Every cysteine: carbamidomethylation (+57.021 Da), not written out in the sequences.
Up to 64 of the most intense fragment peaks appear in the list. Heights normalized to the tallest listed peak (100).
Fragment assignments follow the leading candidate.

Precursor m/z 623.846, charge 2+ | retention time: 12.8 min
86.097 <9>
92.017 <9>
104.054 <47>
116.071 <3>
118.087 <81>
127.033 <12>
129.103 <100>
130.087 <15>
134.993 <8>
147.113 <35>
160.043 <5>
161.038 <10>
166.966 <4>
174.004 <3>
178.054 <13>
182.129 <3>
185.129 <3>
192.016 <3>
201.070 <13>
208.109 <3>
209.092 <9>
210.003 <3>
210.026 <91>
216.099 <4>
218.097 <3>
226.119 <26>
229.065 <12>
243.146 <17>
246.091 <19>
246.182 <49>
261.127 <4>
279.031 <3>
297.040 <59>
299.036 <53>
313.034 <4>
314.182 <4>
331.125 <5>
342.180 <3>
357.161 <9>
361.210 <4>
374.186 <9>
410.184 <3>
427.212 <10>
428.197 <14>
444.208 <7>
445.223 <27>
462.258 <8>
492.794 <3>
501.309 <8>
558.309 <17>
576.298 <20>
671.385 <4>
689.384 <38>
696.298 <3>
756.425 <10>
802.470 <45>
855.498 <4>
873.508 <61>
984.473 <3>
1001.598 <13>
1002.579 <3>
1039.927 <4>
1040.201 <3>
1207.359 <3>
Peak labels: 129.103 -> y1-H2O, 873.508 -> y8, 246.182 -> y2, 104.054 -> Imm-M, 802.470 -> y7, 689.384 -> y6, 147.113 -> y1, 445.223 -> b4, 576.298 -> y5, 246.091 -> b2, 243.146 -> internal NK, 558.309 -> b5, 130.087 -> y1-NH3, 428.197 -> b4-NH3, 1001.598 -> y9, 229.065 -> b2-NH3, 427.212 -> b4-H2O, 357.161 -> b3-NH3, 374.186 -> b3, 86.097 -> Imm-L/I, 501.309 -> y9++, 462.258 -> y4, 444.208 -> internal LNTD, 331.125 -> internal NTD, 216.099 -> internal NT, 361.210 -> y3, 671.385 -> b6, 314.182 -> internal NKA, 855.498 -> y8-H2O, 185.129 -> internal AI, 492.794 -> y9-NH3++, 984.473 -> b9-NH3, 218.097 -> a2
Top hit: MNKAILNTDVK, probability 0.99
Modified residues: none; Calculated mass: 1245.6751 Da; Intensity explained: 58%; Bond coverage: 9 of 10; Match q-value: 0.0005; Order taken from the database: M1-N2

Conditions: Cleavage enzyme: trypsin. Instrument: Q Exactive HF, HCD.